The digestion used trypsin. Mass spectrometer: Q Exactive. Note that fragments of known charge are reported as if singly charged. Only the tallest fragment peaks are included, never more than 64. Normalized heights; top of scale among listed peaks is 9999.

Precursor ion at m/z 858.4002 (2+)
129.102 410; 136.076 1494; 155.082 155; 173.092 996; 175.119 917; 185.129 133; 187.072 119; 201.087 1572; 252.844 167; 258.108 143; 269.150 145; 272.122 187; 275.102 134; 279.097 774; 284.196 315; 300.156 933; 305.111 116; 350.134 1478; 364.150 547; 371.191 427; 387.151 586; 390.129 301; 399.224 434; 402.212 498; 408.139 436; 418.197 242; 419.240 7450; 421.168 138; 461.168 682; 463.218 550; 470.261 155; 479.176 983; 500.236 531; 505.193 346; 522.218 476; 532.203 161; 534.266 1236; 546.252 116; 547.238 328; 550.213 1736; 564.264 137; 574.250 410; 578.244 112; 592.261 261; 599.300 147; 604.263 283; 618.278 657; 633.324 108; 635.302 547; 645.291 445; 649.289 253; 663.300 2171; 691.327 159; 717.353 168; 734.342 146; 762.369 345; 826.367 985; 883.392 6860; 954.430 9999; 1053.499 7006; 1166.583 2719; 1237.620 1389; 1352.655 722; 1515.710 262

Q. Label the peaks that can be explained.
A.
- 175.119: y1+
- 419.240: y3+
- 534.266: y4+
- 826.367: y6+
- 883.392: y7+
- 954.430: y8+
- 1166.583: y10+
- 1237.620: y11+
- 1352.655: y12+
- 1515.710: y13+
- 201.087: b2+
- 364.150: b3+
- 479.176: b4+
- 550.213: b5+
- 663.300: b6+
- 762.369: b7+
- 402.212: y3-NH3+
- 461.168: b4-H2O+
- 532.203: b5-H2O+
- 645.291: b6-H2O+
- 173.092: a2+
- 522.218: a5+
- 635.302: a6+
- 185.129: internal AL
- 187.072: internal DA
- 279.097: internal YD
- 284.196: internal ALV
- 300.156: internal DAL
- 350.134: internal YDA
- 390.129: internal EYD-H2O
- 399.224: internal DALV
- 408.139: internal EYD
- 463.218: internal YDAL
- 505.193: internal YEDP
- 136.076: imm(Y)

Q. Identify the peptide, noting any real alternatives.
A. AEYDALVAGYEDPFR [0.99]

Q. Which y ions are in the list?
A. y1, y3, y4, y6, y7, y8, y10, y11, y12 and y13.